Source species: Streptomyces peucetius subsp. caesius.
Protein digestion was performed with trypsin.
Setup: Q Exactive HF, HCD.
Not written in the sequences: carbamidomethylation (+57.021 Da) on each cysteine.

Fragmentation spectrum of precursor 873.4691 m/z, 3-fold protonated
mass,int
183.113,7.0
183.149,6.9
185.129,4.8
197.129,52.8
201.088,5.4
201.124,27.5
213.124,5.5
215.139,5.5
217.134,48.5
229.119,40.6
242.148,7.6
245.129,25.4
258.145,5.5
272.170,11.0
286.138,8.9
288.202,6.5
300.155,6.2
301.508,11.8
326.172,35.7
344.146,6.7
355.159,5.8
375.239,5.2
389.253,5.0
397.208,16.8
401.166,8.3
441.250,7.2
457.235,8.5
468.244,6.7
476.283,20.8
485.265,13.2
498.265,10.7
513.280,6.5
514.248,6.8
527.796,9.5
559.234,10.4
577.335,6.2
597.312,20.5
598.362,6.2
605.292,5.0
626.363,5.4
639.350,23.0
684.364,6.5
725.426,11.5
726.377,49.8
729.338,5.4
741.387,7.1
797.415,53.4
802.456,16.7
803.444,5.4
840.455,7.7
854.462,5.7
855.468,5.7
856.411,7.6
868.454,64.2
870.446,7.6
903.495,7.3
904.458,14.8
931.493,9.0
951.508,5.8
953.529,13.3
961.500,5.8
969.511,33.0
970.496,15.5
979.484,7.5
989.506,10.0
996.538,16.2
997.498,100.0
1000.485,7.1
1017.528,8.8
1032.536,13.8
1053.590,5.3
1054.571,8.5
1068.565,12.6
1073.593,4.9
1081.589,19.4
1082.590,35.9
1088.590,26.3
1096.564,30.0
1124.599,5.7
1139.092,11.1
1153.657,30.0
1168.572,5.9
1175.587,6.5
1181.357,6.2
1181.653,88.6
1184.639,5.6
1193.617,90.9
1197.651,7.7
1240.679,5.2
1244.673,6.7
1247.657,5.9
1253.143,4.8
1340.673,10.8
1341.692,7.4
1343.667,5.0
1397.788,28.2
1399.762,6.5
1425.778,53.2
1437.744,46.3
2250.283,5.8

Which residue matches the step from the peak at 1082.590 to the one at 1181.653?
The spacing comes out at 99.063. That corresponds to valine (V), residue mass 99.068.

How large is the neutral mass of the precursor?
Subtract 1.00728 from the m/z and multiply the result by 3: 2617.385 Da.

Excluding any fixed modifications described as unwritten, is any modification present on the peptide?
No modifications to list.

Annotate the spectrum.
185.129	int. LA
197.129	int. VP
201.088	int. EA
201.124	a2
215.139	int. TL
217.134	int. PF-CO
229.119	b2
242.148	int. GLA
245.129	int. PF
286.138	int. LDG
288.202	y2
300.155	int. LAD
326.172	int. PVE
344.146	int. DLD
389.253	y3
397.208	int. PVEA
401.166	int. DLDG
441.250	int. VPFP
457.235	b4
468.244	int. PVEAA
476.283	y4
514.248	b5
597.312	y11²⁺
639.350	y5
726.377	y6
797.415	y7
802.456	b15-H2O²⁺
868.454	y8
903.495	y16²⁺
951.508	b9-H2O
969.511	b9
979.484	y9-H2O
996.538	y18²⁺
997.498	y9
1081.589	y20²⁺
1082.590	b10
1096.564	y10
1139.092	y21²⁺
1153.657	a11
1175.587	y11-H2O
1181.653	b11
1193.617	y11
1253.143	y23²⁺
1340.673	y12
1397.788	a13
1425.778	b13
1437.744	y13

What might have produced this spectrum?
IDLDGLADRIVPFPVEAASYSTLR (confident, 99%)